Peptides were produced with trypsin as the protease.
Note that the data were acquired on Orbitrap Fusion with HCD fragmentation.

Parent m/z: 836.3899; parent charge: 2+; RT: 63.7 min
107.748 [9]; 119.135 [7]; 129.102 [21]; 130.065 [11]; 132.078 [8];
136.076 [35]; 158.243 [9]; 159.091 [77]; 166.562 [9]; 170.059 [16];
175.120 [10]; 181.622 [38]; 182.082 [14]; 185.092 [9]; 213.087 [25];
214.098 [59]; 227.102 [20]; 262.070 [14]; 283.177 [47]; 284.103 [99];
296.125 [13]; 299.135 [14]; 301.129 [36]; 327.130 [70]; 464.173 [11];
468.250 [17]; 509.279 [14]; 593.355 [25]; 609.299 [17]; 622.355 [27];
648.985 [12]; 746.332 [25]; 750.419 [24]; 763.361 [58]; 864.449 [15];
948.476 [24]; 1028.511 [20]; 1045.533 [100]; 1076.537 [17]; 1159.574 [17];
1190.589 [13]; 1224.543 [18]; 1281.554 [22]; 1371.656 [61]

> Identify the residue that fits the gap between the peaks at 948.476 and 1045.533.
Taking the difference yields 97.057, in agreement with proline (P), residue mass 97.053.

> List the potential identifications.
{"WNPDNPGKPELQNY": "confident"}

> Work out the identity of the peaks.
182.08 y1; 296.13 y2; 763.36 y6; 948.48 y8; 1045.53 y9; 1159.57 y10; 1371.66 y12; 301.13 b2; 746.33 y6-NH3; 1028.51 y9-NH3; 284.10 b2-NH3; 185.09 int PD-CO; 213.09 int PD; 227.10 int PE; 283.18 int PGK; 327.13 int NPD; 609.30 int PDNPGK; 622.36 int PGKPEL; 136.08 imm(Y); 159.09 imm(W)

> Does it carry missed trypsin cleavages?
None present.

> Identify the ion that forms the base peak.
You are looking at y9 at m/z 1045.533, which corresponds to the last 9 residues (PGKPELQNY), charge 1+.

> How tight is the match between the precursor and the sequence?
The error is -2.2 ppm relative to the theoretical m/z of 836.3917.